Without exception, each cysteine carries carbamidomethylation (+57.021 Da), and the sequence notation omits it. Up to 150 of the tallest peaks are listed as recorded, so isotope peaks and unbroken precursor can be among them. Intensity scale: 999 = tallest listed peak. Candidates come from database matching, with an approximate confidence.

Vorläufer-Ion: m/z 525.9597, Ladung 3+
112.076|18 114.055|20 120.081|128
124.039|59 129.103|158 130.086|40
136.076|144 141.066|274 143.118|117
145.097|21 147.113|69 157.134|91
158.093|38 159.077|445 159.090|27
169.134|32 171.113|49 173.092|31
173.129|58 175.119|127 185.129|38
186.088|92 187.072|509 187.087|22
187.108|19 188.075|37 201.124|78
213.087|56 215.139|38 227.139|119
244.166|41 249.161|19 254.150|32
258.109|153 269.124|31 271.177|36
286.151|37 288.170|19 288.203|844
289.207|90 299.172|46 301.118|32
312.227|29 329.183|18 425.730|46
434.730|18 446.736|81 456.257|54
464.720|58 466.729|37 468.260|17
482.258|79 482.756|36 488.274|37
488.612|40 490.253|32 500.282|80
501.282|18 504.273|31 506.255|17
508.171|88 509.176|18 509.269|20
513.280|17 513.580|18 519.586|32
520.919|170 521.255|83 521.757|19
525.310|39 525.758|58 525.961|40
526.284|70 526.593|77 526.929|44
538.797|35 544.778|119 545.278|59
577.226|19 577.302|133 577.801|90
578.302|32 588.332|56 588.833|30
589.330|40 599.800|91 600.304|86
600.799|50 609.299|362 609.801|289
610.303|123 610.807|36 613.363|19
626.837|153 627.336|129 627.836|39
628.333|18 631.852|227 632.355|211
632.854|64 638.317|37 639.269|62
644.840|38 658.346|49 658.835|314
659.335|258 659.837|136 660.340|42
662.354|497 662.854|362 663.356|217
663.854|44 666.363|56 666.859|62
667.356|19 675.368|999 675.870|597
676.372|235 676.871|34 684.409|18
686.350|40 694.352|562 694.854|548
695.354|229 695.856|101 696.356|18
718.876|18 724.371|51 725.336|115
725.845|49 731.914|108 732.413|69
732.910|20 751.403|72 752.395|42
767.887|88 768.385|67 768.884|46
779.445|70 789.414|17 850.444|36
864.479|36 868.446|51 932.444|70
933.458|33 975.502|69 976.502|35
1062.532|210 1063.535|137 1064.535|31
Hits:
- [Acetyl]-AISSTRPHALPDLR: 99%
Molecular formula: C68H114N22O21; Mass error: +2.8 ppm; Explained intensity: 30%; Cleavages seen: 10 of 13; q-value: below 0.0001; Observed mass: 1574.857 Da; Order taken from the database: T5-R6, P7-H8, P11-D12
Fragment ions:
y1	175.119
y2	288.203
y4	500.282
y5	613.363
y6	684.409
y10++	588.332
y11++	631.852
y12++	675.368
y13++	731.914
y13+++	488.274
b1	114.055
b2	227.139
b6	658.346
b8++	446.736
b9++	482.258
b10++	538.797
b12++	644.840
y1-NH3	158.093
y2-NH3	271.177
y12-H2O++	666.363
y12-NH3++	666.859
p+++	525.961
y2 isotope	289.207
b9++ isotope	482.756
y13+++ isotope	488.612
y4 isotope	501.282
y10++ isotope	588.833
y10++ 2nd isotope	589.330
y11++ isotope	632.355
y11++ 2nd isotope	632.854
y12-NH3++ isotope	667.356
y12++ isotope	675.870
y12++ 2nd isotope	676.372
y12++ 3rd isotope	676.871
y13++ isotope	732.413
y13++ 2nd isotope	732.910

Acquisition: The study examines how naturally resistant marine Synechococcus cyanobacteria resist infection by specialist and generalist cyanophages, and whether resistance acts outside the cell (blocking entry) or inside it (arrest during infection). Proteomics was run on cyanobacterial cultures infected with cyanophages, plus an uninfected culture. Proteins were digested with trypsin. Fragmentation by HCD; spectra measured on Q Exactive.